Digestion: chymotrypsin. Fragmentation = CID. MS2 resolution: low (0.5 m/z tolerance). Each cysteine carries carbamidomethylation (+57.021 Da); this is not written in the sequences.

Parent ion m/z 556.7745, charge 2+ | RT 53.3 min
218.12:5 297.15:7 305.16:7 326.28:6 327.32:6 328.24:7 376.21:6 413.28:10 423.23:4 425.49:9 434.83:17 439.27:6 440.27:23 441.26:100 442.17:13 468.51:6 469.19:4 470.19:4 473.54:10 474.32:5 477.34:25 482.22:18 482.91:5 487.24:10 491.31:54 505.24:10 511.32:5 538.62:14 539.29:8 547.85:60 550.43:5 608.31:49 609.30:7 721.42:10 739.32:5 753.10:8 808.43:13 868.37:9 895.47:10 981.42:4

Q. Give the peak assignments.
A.
511.32,y4+
608.31,y5+
721.42,y6+
808.43,y7+
895.47,y8+
218.12,b2+
305.16,b3+
505.24,b5+
739.32,b7+
868.37,b8+
434.83,b8++
981.42,b9+
491.31,b9++
439.27,y8-H2O++
487.24,b5-H2O+
547.85,parent-H2O++
609.30,y5+ 13C

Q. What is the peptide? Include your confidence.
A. CGSSLPHELL (99%)

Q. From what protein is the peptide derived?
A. Cubilin (CUBN, O60494), residues 549 to 558.

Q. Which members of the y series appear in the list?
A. y4, y5, y6, y7 and y8.